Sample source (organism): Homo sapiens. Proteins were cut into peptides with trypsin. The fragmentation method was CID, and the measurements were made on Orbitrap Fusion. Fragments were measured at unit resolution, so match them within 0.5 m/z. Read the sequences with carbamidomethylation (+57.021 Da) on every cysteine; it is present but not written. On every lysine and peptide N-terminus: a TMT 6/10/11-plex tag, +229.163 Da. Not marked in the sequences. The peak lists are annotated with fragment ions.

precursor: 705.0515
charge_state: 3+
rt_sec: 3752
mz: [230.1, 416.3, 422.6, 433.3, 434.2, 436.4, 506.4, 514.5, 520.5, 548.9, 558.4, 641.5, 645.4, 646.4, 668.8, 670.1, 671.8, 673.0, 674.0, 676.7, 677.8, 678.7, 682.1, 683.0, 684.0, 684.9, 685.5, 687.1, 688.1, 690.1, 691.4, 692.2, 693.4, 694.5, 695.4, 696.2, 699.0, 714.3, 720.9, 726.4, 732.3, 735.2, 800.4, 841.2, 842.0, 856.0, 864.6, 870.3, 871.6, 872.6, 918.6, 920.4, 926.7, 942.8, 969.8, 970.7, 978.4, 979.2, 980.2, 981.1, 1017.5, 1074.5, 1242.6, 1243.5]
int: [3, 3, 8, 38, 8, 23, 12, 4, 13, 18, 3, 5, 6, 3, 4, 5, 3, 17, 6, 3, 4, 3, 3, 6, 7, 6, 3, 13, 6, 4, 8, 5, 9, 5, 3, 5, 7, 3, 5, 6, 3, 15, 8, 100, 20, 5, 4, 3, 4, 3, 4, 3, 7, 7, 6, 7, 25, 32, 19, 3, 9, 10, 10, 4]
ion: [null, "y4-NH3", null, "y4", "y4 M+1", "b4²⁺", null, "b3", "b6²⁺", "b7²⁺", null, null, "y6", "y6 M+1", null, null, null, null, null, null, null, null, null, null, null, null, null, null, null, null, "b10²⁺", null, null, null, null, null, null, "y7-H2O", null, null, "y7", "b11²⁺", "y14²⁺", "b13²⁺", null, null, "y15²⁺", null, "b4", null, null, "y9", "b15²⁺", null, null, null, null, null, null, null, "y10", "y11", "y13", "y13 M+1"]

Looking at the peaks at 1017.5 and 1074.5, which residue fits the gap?
Observed difference: 57.0. Matching residue: glycine (G). Residue mass: 57.0.

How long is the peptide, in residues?
The peptide is 17 residues long.

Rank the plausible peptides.
1) GVQKPAGPSTSPDGNSR [almost certain]

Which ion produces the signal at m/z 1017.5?
The peak at m/z 1017.5 is the ion y10, which here means the last 10 residues (PSTSPDGNSR), charge 1+.

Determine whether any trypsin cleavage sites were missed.
None.

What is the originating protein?
Inactive tyrosine-protein kinase PRAG1 (PRAG1, Q86YV5), residues 138 to 154.